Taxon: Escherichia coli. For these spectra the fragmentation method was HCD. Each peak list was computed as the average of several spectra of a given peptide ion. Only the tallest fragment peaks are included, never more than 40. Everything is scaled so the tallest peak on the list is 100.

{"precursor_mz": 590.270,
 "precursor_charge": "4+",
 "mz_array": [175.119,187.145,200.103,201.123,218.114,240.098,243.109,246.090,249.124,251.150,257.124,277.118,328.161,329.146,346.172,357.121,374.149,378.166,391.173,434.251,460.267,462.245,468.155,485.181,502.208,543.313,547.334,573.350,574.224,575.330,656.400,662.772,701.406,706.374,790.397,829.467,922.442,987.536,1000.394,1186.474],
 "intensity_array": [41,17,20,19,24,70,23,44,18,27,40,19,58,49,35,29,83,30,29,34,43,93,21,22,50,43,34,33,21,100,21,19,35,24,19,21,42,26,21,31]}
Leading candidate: RAYALMTDIHWDDC[Carbamidomethyl]FC[Carbamidomethyl]RK
Assignment confidence: 0.90
Mods: carbamidomethylation on C14 and carbamidomethylation on C16
Calculated monoisotopic mass: 2357.0504 Da
Explained intensity: 28%
Backbone bonds with an ion: 6 of 17
Protein: Phosphoribosylamine--glycine ligase (purD, P15640)
Protein's organism: Escherichia coli
Labelled peaks:
575.330,b5
462.245,b4
922.442,b8
547.334,a5
434.251,a4
1186.474,y8
706.374,b6
1000.394,y7
790.397,b7-17